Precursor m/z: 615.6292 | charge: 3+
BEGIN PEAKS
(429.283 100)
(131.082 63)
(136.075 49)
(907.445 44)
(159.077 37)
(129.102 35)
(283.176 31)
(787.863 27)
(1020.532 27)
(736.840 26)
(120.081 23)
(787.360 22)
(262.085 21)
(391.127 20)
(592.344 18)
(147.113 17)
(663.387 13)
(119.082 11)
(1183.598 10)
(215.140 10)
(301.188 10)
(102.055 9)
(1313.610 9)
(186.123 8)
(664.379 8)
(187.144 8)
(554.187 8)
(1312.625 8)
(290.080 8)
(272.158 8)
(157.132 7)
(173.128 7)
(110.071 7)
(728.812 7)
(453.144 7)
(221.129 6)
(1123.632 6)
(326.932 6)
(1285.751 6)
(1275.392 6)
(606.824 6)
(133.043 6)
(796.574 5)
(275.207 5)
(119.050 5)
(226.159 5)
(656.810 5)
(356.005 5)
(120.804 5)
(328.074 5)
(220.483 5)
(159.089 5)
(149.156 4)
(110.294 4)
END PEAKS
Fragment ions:
- y1, 147.113
- y2, 275.207
- y4, 429.283
- y5, 592.344
- y6, 663.387
- y8, 907.445
- y9, 1020.532
- y10, 1183.598
- y11, 1312.625
- y12++, 736.840
- y13++, 787.360
- b2, 159.077
- b3, 272.158
- y1-H2O, 129.102
- a2, 131.082
- int(GK), 186.123
- int(IT-CO), 187.144
- int(IT), 215.140
- int(TC[Carbamidomethyl]), 262.085
- int(PGK), 283.176
- int(C[Carbamidomethyl]E), 290.080
- int(TC[Carbamidomethyl]E), 391.127
- int(C[Carbamidomethyl]EY), 453.144
- int(TC[Carbamidomethyl]EY), 554.187
- imm E, 102.055
- imm C(cam), 133.043
- imm Y, 136.075
- y13++ M+1, 787.863
Sequence: SAITC[Carbamidomethyl]EYLDEAYPGKK 99%
Theoretical neutral mass: 1843.8662 Da | Precursor error: -0.2 ppm | Bond coverage: 12 of 15 | Organism: Homo sapiens | Observed mass: 1843.866 Da | Order taken from the database: S1-A2, D9-E10, P13-G14

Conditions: Source species: Homo sapiens. Experimental condition: method: Q Exactive, LC-MS/MS. Peptide fragmentation: HCD.